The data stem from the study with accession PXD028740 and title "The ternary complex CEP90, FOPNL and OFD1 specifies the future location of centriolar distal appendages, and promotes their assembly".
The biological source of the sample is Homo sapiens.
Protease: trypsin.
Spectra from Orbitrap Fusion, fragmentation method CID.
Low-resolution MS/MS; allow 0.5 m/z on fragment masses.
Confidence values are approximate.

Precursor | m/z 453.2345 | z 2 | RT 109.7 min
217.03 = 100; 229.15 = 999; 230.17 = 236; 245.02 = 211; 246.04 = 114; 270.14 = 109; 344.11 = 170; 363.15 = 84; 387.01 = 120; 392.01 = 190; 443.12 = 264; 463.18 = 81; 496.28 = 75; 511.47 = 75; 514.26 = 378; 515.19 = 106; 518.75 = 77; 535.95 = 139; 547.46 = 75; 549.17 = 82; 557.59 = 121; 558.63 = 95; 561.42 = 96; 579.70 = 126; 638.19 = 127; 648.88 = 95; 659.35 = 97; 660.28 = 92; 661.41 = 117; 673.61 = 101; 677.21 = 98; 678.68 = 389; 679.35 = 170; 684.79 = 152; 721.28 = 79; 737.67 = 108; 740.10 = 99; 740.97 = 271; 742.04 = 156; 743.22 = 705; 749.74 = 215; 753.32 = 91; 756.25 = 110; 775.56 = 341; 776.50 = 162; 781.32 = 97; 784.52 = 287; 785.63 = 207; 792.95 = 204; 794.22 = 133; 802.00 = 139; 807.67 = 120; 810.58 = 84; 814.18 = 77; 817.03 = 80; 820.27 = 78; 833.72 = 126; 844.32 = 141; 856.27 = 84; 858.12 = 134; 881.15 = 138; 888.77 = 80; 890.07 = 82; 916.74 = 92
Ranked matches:
1) DEVVAYPL [0.98]
Elemental formula: C42H64N8O14
Share of listed intensity explained: 26%
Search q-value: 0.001
Neutral mass: 904.454 Da
Peptide ends: one end was not made by the enzyme
Order not shown by the fragments: D1-E2, P7-L8
Peaks accounted for:
  229.15 y2
  463.18 y4
  661.41 y6
  245.02 b2
  344.11 b3
  443.12 b4
  514.26 b5
  677.21 b6
  496.28 b5-H2O
  659.35 b6-H2O
  217.03 a2
  515.19 b5 isotope